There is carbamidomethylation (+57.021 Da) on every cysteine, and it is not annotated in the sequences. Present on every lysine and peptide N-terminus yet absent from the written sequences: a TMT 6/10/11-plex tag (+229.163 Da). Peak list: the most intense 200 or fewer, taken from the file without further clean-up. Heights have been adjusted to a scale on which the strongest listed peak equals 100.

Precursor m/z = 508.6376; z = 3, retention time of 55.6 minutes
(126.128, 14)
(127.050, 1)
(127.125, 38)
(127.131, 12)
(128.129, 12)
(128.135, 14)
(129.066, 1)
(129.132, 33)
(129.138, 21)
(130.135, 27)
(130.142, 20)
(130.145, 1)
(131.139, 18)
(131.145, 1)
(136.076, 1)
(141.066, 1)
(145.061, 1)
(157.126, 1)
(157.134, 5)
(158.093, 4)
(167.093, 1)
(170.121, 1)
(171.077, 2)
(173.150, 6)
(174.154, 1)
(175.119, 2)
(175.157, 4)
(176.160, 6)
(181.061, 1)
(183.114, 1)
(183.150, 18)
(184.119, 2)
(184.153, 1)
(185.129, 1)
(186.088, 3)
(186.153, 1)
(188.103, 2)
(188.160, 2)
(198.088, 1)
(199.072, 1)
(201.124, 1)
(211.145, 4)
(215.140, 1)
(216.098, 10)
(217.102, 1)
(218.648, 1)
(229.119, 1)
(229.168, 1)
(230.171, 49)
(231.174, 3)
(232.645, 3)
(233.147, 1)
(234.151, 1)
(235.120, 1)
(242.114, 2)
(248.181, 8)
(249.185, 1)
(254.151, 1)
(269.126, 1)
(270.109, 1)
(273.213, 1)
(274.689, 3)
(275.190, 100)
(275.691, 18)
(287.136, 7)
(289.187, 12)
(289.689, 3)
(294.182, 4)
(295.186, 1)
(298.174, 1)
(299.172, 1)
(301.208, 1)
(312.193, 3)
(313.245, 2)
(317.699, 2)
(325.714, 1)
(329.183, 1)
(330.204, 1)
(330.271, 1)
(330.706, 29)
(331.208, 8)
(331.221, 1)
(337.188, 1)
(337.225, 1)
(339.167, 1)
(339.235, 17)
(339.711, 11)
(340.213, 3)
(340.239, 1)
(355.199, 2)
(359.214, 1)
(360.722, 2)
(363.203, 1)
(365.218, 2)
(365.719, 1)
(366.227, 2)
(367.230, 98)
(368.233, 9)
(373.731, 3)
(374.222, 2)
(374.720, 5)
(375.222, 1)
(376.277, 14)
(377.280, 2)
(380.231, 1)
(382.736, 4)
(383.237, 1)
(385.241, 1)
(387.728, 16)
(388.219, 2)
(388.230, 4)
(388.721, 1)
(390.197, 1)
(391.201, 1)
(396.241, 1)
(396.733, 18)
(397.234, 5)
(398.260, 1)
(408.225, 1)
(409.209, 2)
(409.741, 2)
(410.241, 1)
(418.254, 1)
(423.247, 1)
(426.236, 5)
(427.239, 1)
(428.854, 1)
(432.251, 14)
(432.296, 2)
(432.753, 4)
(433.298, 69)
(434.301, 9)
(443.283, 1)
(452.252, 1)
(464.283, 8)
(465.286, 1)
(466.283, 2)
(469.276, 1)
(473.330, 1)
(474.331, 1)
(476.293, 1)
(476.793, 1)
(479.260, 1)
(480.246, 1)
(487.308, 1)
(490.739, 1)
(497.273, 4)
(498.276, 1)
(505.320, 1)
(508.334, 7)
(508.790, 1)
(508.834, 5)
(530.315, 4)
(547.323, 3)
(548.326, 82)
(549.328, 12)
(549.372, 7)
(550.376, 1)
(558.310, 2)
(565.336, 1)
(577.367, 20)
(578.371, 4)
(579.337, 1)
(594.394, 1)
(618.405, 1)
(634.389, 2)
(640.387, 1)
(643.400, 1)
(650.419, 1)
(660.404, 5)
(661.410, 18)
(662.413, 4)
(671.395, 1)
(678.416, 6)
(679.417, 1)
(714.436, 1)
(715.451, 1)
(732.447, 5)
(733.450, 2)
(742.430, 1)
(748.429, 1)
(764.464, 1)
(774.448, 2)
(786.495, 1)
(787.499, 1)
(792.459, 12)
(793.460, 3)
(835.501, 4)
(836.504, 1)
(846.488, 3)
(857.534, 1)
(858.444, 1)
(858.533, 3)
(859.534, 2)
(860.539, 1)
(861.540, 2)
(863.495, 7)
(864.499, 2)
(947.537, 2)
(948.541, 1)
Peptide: HPITNAIDGK [99%]
Mods: only the fixed ones
Elemental formula: C62[13C]8H116N16[15N]2O19
Calculated monoisotopic mass: 1522.8873 Da
Backbone bonds with an ion: 9 of 9
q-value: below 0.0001
Taxon: Mus musculus
Order not fixed by the main ion series: none
Labelled peaks: 126.128 (reporter ion), 127.125 (reporter ion), 127.131 (reporter ion), 128.129 (reporter ion), 128.135 (reporter ion), 129.132 (reporter ion), 129.138 (reporter ion), 130.135 (reporter ion), 130.142 (reporter ion), 130.145 (reporter ion), 131.139 (reporter ion), 131.145 (reporter ion), 157.134 (internal AI-CO), 158.093 (internal NA-CO), 183.150 (internal PI-CO), 184.119 (b1(2+)), 184.153 (internal PI-CO isotope), 185.129 (internal AI), 186.088 (internal NA), 188.103 (internal TN-CO), 198.088 (internal TN-H2O), 201.124 (internal ID-CO), 211.145 (internal PI), 215.140 (internal IT), 216.098 (internal TN), 217.102 (internal TN isotope), 229.119 (internal ID), 230.171 (whole tag), 231.174 (whole tag isotope), 232.645 (b2(2+)), 233.147 (b2(2+) isotope), 269.126 (internal TNA-H2O), 287.136 (internal TNA), 289.187 (b3(2+)), 289.689 (b3(2+) isotope), 294.182 (internal PIT-H2O), 295.186 (internal PIT-H2O isotope), 299.172 (internal NAI), 312.193 (internal PIT), 329.183 (internal ITN), 330.706 (b4-H2O(2+)), 331.208 (b4-H2O(2+) isotope), 339.235 (a1), 339.711 (b4(2+)), 340.213 (b4(2+) isotope), 340.239 (a1 isotope), 367.230 (b1), 368.233 (b1 isotope), 376.277 (y1), 377.280 (y1 isotope), 387.728 (b5-H2O(2+)), 388.219 (b5-NH3(2+)), 388.230 (b5-H2O(2+) isotope), 388.721 (b5-NH3(2+) isotope), 396.733 (b5(2+)), 397.234 (b5(2+) isotope), 423.247 (b6-H2O(2+)), 426.236 (internal PITN), 427.239 (internal PITN isotope), 432.251 (b6(2+)), 432.753 (b6(2+) isotope), 433.298 (y2), 434.301 (y2 isotope), 464.283 (b2), 465.286 (b2 isotope), 497.273 (internal PITNA), 498.276 (internal PITNA isotope), 530.315 (y3-H2O), 548.326 (y3), 549.328 (y3 isotope), 549.372 (a3), 550.376 (a3 isotope), 577.367 (b3), 578.371 (b3 isotope), 579.337 (y9(2+)), 643.400 (y4-H2O), 650.419 (a4), 660.404 (b4-H2O), 661.410 (y4), 662.413 (y4 isotope), 678.416 (b4), 679.417 (b4 isotope), 714.436 (y5-H2O), 732.447 (y5), 733.450 (y5 isotope), 764.464 (a5), 774.448 (b5-H2O), 792.459 (b5), 793.460 (b5 isotope), 835.501 (a6), 836.504 (a6 isotope), 846.488 (y6), 863.495 (b6), 864.499 (b6 isotope), 947.537 (y7), 948.541 (y7 isotope)

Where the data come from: Organism of origin: Mus musculus. Protease for the digest: trypsin. Note that the instrument was Orbitrap Fusion Lumos.